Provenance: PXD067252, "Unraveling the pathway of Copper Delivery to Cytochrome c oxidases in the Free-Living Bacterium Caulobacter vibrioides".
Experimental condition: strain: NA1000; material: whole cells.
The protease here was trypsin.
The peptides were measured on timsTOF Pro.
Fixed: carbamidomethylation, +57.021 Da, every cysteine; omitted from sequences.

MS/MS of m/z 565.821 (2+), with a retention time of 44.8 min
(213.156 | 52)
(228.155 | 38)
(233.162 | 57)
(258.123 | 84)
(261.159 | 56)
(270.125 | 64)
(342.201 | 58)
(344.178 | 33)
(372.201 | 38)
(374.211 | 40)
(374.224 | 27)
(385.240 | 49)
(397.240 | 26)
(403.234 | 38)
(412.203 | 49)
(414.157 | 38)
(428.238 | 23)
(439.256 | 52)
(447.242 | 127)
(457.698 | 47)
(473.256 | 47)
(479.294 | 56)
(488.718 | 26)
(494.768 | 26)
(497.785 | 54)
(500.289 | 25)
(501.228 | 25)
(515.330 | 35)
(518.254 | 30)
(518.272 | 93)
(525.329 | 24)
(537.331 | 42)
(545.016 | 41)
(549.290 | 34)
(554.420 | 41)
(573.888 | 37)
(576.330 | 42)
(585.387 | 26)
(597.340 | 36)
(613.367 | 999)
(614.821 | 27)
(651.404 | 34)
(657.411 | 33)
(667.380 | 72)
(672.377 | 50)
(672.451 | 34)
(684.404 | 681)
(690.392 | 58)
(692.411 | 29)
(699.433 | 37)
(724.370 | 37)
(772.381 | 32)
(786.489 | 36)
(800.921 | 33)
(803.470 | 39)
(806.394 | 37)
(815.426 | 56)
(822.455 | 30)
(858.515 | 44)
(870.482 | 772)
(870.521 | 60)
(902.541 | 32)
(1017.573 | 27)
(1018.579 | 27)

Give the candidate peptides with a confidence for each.
FLWAPLIDR [secure, 99%]

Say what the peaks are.
y5 613.367, y7 870.482, y6 684.404, b3 447.242, b4 518.272, WA internal 258.123, y6-NH3 667.380, LID internal 342.201, a2 233.162, b2 261.159, PLID internal 439.256, y3 403.234

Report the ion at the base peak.
At m/z 613.367 the ion is y5, which denotes the last 5 residues (PLIDR), charge 1+.

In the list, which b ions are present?
b2, b3 and b4.

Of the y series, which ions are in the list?
y3, y5, y6 and y7.

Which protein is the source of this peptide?
AmpG protein (CCNA_00136, A0A0H3C4J9), residues 74 to 82.